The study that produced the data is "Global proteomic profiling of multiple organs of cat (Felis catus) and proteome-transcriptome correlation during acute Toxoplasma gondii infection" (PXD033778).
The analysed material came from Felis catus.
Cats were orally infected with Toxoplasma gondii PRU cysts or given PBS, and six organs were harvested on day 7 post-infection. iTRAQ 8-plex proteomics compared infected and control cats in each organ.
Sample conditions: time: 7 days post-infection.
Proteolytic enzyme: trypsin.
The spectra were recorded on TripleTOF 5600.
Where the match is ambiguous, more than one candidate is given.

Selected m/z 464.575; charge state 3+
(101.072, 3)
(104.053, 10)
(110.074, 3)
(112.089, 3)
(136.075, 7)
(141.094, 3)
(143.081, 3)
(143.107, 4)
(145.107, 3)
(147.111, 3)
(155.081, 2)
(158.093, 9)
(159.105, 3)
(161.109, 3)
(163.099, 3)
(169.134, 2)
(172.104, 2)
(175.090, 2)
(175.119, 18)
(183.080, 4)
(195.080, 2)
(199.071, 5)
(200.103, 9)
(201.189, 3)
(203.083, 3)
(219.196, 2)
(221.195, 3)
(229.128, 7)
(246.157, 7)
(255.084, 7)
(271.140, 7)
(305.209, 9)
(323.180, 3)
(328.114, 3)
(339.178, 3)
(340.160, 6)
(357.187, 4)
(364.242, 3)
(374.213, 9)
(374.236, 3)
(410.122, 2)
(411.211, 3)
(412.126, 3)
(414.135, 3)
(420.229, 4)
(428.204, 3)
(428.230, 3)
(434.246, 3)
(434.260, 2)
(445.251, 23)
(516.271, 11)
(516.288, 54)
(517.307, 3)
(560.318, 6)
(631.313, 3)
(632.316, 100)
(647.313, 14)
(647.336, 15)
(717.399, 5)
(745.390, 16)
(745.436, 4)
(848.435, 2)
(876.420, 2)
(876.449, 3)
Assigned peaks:
175.119,y1 +R
246.157,y2 +A
445.251,y4 +QA
647.313,y6 +DS
632.316,b3 +[iTRAQ8plex]-DPD
745.390,b4 +L
158.093,y1-NH3
229.128,y2-NH3
428.230,y4-NH3
143.081,internal AA
200.103,internal QA
271.140,internal QAA
101.072,Imm-Q
Call: [iTRAQ8plex]-DPDLDSQAAR (0.70); alternatively [iTRAQ8plex]-DPDLDSAQAR (0.05)
Precursor neutral mass: 1390.703 Da